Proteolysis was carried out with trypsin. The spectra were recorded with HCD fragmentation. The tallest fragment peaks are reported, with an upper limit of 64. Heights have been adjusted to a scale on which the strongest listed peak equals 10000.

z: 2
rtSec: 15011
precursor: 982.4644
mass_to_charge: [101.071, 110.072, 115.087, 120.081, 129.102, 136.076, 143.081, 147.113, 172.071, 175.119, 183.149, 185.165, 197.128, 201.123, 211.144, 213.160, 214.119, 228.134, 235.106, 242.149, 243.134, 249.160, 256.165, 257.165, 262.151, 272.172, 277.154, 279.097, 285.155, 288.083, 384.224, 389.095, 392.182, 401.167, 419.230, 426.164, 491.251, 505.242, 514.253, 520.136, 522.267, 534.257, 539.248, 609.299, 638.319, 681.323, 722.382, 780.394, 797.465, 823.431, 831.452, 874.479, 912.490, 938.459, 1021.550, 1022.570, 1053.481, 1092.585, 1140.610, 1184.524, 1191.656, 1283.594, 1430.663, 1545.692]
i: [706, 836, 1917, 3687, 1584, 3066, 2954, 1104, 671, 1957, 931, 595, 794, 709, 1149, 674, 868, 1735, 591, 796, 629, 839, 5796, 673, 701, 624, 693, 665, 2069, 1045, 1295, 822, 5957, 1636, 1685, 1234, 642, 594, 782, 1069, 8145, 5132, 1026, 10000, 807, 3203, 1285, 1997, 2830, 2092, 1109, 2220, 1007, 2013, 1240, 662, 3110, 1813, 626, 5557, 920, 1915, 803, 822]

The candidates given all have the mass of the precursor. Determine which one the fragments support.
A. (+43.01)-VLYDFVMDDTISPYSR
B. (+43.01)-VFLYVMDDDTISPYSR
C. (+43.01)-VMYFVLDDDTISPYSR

(+43.01)-VLYDFVMDDTISPYSR, choice A.

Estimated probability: 99%
Fragment ions: y5 (609.299), y4 (522.267), int. LYD (392.182), b2 (256.165), y10 (1184.524), b4 (534.257), imm(F) (120.081), b5 (681.323), y9 (1053.481), imm(Y) (136.076), b1 (143.081), y7 (823.431), y8 (938.459), b6 (780.394), y1 (175.119), a1 (115.087), y11 (1283.594), b3 (419.230), y6 (722.382), int. YDF (426.164), int. LYDF (539.248), int. LY-CO (249.160), y13 (1545.692), y12 (1430.663), int. IS (201.123), y2 (262.151), int. LY (277.154), int. YD (279.097), y4-NH3 (505.242)